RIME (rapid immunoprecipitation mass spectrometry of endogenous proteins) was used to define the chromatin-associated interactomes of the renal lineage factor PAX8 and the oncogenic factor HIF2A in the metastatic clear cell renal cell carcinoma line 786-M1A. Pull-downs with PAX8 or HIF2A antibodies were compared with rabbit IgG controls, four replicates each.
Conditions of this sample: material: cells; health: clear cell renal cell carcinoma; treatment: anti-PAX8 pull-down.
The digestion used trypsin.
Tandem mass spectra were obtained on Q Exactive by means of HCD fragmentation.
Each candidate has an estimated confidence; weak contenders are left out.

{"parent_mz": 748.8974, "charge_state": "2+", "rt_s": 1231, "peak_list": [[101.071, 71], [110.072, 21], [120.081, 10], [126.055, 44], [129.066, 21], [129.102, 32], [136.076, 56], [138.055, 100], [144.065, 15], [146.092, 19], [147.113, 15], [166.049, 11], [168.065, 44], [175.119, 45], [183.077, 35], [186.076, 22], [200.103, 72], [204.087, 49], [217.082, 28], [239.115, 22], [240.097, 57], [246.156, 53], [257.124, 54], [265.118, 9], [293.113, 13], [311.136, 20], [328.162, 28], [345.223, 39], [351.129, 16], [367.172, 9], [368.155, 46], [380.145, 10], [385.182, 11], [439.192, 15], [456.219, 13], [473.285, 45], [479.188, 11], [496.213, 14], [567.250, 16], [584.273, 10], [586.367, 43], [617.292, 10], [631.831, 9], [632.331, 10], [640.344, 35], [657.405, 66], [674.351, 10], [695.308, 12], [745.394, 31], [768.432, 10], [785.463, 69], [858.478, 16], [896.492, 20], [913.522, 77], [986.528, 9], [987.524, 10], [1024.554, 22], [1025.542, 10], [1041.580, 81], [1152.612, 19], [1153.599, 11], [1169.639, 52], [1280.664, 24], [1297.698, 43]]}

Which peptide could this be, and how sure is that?
AQQQQQQALQVAR
Confidence: 99%

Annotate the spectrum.
101.071 imm(Q); 175.119 y1; 183.077 b2-NH3; 200.103 b2; 246.156 y2; 257.124 QQ internal; 311.136 b3-NH3; 328.162 b3; 345.223 y3; 385.182 QQQ internal; 439.192 b4-NH3; 456.219 b4; 473.285 y4; 567.250 b5-NH3; 584.273 b5; 586.367 y5; 657.405 y6; 695.308 b6-NH3; 768.432 y7-NH3; 785.463 y7; 896.492 y8-NH3; 913.522 y8; 1024.554 y9-NH3; 1041.580 y9; 1152.612 y10-NH3; 1169.639 y10; 1280.664 y11-NH3; 1297.698 y11

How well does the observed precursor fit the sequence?
A theoretical m/z of 748.9000 puts the error at -3.5 ppm.

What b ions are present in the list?
b2, b3, b4 and b5.

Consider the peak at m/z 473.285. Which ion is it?
The peak at m/z 473.285 belongs to y4, i.e. the last 4 residues (QVAR), charge 1+.